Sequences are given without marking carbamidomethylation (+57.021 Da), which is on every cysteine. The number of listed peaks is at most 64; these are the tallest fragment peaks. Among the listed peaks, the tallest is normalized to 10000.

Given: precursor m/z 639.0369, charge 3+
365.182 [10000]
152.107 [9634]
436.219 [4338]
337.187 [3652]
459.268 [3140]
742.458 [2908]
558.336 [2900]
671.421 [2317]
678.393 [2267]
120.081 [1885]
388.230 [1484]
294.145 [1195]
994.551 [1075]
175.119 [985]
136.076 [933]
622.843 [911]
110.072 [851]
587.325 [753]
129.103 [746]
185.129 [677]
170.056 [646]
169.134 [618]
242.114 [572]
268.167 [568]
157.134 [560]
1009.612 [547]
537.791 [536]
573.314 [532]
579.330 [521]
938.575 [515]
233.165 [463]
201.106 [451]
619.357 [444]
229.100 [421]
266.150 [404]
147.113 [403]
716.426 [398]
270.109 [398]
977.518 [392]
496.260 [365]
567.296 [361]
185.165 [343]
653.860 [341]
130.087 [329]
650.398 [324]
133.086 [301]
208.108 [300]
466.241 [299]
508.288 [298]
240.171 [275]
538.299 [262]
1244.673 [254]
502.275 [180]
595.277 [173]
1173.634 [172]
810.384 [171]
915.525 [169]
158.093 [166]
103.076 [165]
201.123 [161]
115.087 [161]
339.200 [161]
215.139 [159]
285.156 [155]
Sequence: KLEHAVPMAK(cr)ALVAGGVR (99%)
Mods: crotonylation on K10; Elemental formula: C86H147N25O22S; Monoisotopic mass: 1914.0873 Da; Precursor mass error: +0.8 ppm; Bond coverage: 11 of 17; Organism: Escherichia coli
Assigned peaks: H immonium = 110.07; y1-NH3 = 158.09; y1 = 175.12; internal-AVP = 268.17; internal-VAGG = 285.16; internal-AK(cr)A = 339.20; y4 = 388.23; y5 = 459.27; internal-PMAK(cr) = 496.26; b4 = 508.29; y6 = 558.34; internal-PMAK(cr)A = 567.30; b5 = 579.33; b10²⁺ = 587.33; y12²⁺ = 619.36; b11²⁺ = 622.84; a6 = 650.40; y7 = 671.42; b6 = 678.39; y8 = 742.46; y9 = 938.58; b9 = 977.52; y10 = 1009.61; b10 = 1173.63; b11 = 1244.67

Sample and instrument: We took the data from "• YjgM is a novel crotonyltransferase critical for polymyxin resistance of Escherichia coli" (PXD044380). The biological source of the sample is Escherichia coli. Recorded for this sample: material: whole-cell protein; genotype: wild type; extract: crotonyl-lysine peptide enrichment. Proteins were digested with trypsin. How were the spectra acquired? On Q Exactive, using HCD.